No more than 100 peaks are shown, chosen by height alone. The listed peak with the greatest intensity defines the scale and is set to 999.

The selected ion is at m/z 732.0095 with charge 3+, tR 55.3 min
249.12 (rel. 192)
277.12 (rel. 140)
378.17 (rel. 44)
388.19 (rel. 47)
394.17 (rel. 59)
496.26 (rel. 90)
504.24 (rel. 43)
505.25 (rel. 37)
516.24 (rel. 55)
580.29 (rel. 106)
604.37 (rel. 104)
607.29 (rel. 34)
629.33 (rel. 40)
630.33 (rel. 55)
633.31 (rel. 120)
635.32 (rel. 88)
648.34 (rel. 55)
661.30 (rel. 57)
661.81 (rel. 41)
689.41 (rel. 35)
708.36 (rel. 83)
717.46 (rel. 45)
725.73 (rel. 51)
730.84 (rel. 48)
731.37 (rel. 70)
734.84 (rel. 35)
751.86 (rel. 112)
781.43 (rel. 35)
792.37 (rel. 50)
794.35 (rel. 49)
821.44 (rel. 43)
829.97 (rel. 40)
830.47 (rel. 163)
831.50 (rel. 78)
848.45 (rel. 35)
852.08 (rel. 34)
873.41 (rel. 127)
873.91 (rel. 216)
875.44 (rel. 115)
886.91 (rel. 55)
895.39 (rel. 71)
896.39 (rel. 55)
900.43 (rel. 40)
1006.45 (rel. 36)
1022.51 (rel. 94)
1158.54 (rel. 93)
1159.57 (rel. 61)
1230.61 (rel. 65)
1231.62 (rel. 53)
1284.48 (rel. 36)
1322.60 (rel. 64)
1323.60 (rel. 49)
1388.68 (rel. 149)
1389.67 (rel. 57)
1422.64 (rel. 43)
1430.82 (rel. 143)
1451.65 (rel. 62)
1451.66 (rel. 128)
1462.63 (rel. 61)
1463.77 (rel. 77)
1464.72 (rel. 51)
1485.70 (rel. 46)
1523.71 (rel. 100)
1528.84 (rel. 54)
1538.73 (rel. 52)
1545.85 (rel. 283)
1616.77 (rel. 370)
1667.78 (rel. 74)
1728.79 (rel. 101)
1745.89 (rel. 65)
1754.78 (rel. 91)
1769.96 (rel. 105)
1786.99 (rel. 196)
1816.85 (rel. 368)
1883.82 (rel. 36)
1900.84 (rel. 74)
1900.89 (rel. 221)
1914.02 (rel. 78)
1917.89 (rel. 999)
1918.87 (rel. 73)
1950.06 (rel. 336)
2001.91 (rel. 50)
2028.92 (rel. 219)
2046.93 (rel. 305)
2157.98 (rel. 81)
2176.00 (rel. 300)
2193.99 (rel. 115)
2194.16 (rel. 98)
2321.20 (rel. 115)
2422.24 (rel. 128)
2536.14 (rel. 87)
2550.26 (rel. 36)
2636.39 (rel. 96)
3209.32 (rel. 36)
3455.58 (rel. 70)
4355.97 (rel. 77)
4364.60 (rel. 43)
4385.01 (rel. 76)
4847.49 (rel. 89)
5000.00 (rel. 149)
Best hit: FETAENNGTAHFLEHMAFK
Conf.: secure
Elemental formula: C98H140N26O30S; Theoretical neutral mass: 2192.9949 Da; Matched intensity: 44%; Bond coverage: 14 of 18; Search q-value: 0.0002; Residues the ladder does not order: G8-T9, L13-E14, M16-A17, F18-K19
Interpreted peaks: 496.26 y4, 633.31 y5, 875.44 y7, 1022.51 y8, 1159.57 y9, 580.29 y9^2, 1230.61 y10, 1388.68 y12, 751.86 y13^2, 1616.77 y14, 873.41 y15^2, 1816.85 y16, 1917.89 y17, 2046.93 y18, 277.12 b2, 378.17 b3, 1900.84 b17, 607.29 y10-NH3^2, 1485.70 y13-NH3, 1728.79 y15-NH3, 1900.89 y17-NH3, 2028.92 y18-H2O, 1883.82 b17-NH3, 249.12 a2, 2193.99 precursor, 873.91 y15^2 iso1, 1231.62 y10 iso1

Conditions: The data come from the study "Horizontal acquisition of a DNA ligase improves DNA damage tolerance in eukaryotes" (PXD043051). Sample from Adineta vaga. Sample conditions: material: whole animal soluble protein extract. Proteolytic enzyme: trypsin. Spectrometer: timsTOF Pro.